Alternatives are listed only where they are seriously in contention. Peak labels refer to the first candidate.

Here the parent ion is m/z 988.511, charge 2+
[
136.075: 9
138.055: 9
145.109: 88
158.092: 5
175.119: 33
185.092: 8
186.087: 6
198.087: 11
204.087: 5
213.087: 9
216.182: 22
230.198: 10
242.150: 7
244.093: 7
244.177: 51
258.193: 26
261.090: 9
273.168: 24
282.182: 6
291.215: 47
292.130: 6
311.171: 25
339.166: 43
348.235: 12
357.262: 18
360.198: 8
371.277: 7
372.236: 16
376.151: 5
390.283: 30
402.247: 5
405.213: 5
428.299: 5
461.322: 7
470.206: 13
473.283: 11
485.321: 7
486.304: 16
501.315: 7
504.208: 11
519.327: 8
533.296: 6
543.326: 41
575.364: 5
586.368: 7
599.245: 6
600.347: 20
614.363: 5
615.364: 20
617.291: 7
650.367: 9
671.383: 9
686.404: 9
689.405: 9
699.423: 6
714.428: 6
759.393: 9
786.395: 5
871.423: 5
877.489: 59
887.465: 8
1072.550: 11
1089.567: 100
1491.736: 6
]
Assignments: 175.119 y1, 360.198 y3, 473.283 y4, 586.368 y5, 714.428 y6, 877.489 y7, 1089.567 y9, 244.177 b1, 357.262 b2, 486.304 b3, 543.326 b4, 671.383 b5, 887.465 b7, 158.092 y1-NH3, 1072.550 y9-NH3, 216.182 a1, 185.092 int. DP-CO, 186.087 int. GQ, 213.087 int. DP, 242.150 int. QL, 292.130 int. YQ, 376.151 int. PDY, 405.213 int. YQL, 504.208 int. PDYQ, 617.291 int. PDYQL, 136.075 Y immonium, 145.109 whole tag
Leading candidate: (+144.10)-VIEGQTDPDYQLLGQR - secure, 99%
Source protein: Spectrin beta chain, erythrocytic (Sptb, P15508)
Residues: 1119-1134
Neutral mass: 1975.007 Da
Residues whose order the peaks leave open: T6-D7, P8-D9, G14-Q15

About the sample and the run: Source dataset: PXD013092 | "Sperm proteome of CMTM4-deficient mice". Sample organism: Mus musculus. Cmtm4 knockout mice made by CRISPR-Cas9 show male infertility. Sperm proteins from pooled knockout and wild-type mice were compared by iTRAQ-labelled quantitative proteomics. Experimental condition: material: sperm; itraq mix: Cmtm4 knockout and wild type. The protein sample was treated with trypsin for digestion. The spectra were recorded on Q Exactive.